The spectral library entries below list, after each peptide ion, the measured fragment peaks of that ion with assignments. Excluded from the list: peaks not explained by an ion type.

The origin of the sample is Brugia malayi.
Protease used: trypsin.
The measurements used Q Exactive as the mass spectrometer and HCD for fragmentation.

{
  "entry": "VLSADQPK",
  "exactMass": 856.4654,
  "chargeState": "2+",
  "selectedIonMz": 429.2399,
  "peaks": [[101.071,14,"Q immonium"],[101.108,4,"K immonium"],[129.102,38,"y(1)-H2O"],[130.086,19,"y(1)-NH3"],[131.081,32,"internal SA-CO"],[141.066,3,"internal SA-H2O"],[147.112,29,"y(1)"],[159.076,36,"internal SA"],[173.128,6,"internal LS-CO"],[183.112,5,"internal LS-H2O"],[185.164,100,"a(2)"],[187.071,6,"internal AD"],[201.123,6,"internal LS"],[213.159,20,"b(2)"],[226.118,3,"internal QP"],[226.154,19,"y(2)-H2O"],[227.138,4,"y(2)-NH3"],[244.092,15,"internal DQ"],[244.165,84,"y(2)"],[256.093,2,"internal SAD-H2O"],[274.103,22,"internal SAD"],[315.129,3,"internal ADQ"],[354.213,13,"y(3)-H2O"],[355.197,30,"y(3)-NH3"],[370.700,2,"y(7)-H2O²⁺"],[372.223,4,"y(3)"],[379.705,2,"y(7)²⁺"],[387.187,1,"internal LSAD"],[402.161,6,"internal SADQ"],[420.234,2,"precursor-H2O²⁺"],[470.223,2,"y(4)-NH3"],[487.249,9,"y(4)"],[558.286,9,"y(5)"],[627.309,1,"y(6)-H2O"],[645.318,86,"y(6)"],[740.391,3,"y(7)-H2O"],[758.402,12,"y(7)"]]
}
Match probability: 99%

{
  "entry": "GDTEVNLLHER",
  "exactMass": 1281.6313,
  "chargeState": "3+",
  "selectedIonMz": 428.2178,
  "peaks": [[110.071,47,"H immonium"],[145.060,26,"a(2)"],[173.055,21,"b(2)"],[175.118,34,"y(1)"],[221.113,19,"y(3)²⁺"],[304.160,14,"y(2)"],[391.218,6,"y(6)²⁺"],[422.213,15,"precursor-H2O³⁺"],[424.192,5,"y(3)-NH3"],[432.243,100,"y(7)-NH3²⁺"],[440.752,22,"y(7)²⁺"],[496.267,7,"y(8)-H2O²⁺"],[505.272,11,"y(8)²⁺"],[554.303,23,"y(4)"],[555.795,12,"y(9)²⁺"],[667.383,10,"y(5)"],[781.430,21,"y(6)"]]
}
Match probability: 99%

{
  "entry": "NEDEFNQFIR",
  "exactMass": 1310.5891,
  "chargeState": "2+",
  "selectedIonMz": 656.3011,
  "peaks": [[102.055,22,"E immonium"],[120.081,100,"F immonium"],[158.092,10,"y(1)-NH3"],[175.118,65,"y(1)"],[216.097,58,"a(2)"],[217.081,12,"internal ED-CO"],[226.082,17,"b(2)-H2O"],[244.092,47,"b(2)"],[245.076,14,"internal ED"],[288.202,13,"y(2)"],[435.269,38,"y(3)"],[677.373,12,"y(5)"],[824.435,62,"y(6)"],[953.475,19,"y(7)"],[1068.506,100,"y(8)"]]
}
Match probability: 99%

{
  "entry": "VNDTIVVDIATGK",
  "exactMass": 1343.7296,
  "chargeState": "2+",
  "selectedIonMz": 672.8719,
  "peaks": [[129.102,17,"y(1)-H2O"],[130.086,11,"y(1)-NH3"],[147.112,14,"y(1)"],[171.148,5,"internal VV-CO"],[185.165,32,"internal IV-CO"],[186.123,19,"a(2)"],[187.144,6,"internal TI-CO"],[197.091,11,"b(2)-NH3"],[197.128,4,"internal TI-H2O"],[199.071,3,"internal DT-H2O"],[199.143,14,"internal VV"],[201.123,17,"internal DI-CO"],[204.134,27,"y(2)"],[213.159,67,"internal IV"],[214.118,42,"b(2)"],[215.139,12,"internal TI"],[217.081,15,"internal DT"],[229.117,6,"internal DI"],[230.076,23,"internal ND"],[300.154,4,"internal DIA"],[305.181,37,"y(3)"],[312.117,5,"b(3)-NH3"],[312.154,12,"internal DTI-H2O"],[313.113,30,"internal NDT-H2O"],[314.170,25,"internal VVD"],[314.207,4,"internal TIV"],[328.186,5,"internal VDI"],[329.144,23,"b(3)"],[330.165,5,"internal DTI"],[331.124,15,"internal NDT"],[358.208,10,"y(4)-H2O"],[376.218,30,"y(4)"],[399.222,4,"internal VDIA"],[412.181,18,"b(4)-H2O"],[413.165,14,"b(4)-NH3"],[427.251,4,"internal IVVD"],[429.234,10,"internal DTIV"],[430.192,23,"b(4)"],[444.206,10,"internal NDTI"],[489.302,18,"y(5)"],[515.281,4,"a(5)"],[525.266,5,"b(5)-H2O"],[526.248,4,"b(5)-NH3"],[543.275,17,"b(5)"],[604.328,29,"y(6)"],[663.862,6,"precursor-H2O²⁺"],[703.396,51,"y(7)"],[802.464,100,"y(8)"],[915.547,31,"y(9)"],[1016.595,14,"y(10)"],[1131.622,32,"y(11)"],[1245.673,3,"y(12)"]]
}
Match probability: 99%

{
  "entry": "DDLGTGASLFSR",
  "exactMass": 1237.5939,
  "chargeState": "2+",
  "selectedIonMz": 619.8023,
  "peaks": [[101.071,11,"internal GA-CO"],[112.087,6,"R-NH3 immonium"],[120.081,84,"F immonium"],[129.066,7,"internal GA"],[131.081,5,"internal GT-CO"],[141.065,15,"internal GT-H2O"],[143.117,6,"internal LG-CO"],[158.092,21,"y(1)-NH3"],[159.076,25,"internal GT"],[171.112,8,"internal LG"],[173.128,14,"internal SL-CO"],[175.118,46,"y(1)"],[183.112,8,"internal SL-H2O"],[198.087,17,"internal GTG-H2O"],[201.123,25,"internal SL"],[203.066,25,"a(2)"],[207.113,7,"internal FS-CO"],[216.097,16,"internal GTG"],[231.060,42,"b(2)"],[235.108,8,"internal FS"],[245.124,16,"y(2)-NH3"],[262.150,16,"y(2)"],[316.150,5,"a(3)"],[344.144,12,"b(3)"],[392.192,12,"y(3)-NH3"],[401.165,9,"b(4)"],[409.218,22,"y(3)"],[439.228,21,"y(9)-H2O²⁺"],[484.201,6,"b(5)-H2O"],[495.771,12,"y(10)-H2O²⁺"],[502.212,6,"b(5)"],[505.276,6,"y(4)-NH3"],[522.302,17,"y(4)"],[609.334,42,"y(5)"],[610.797,13,"precursor-H2O²⁺"],[680.370,23,"y(6)"],[737.392,76,"y(7)"],[838.439,43,"y(8)"],[877.450,27,"y(9)-H2O"],[895.461,100,"y(9)"]]
}
Match probability: 99%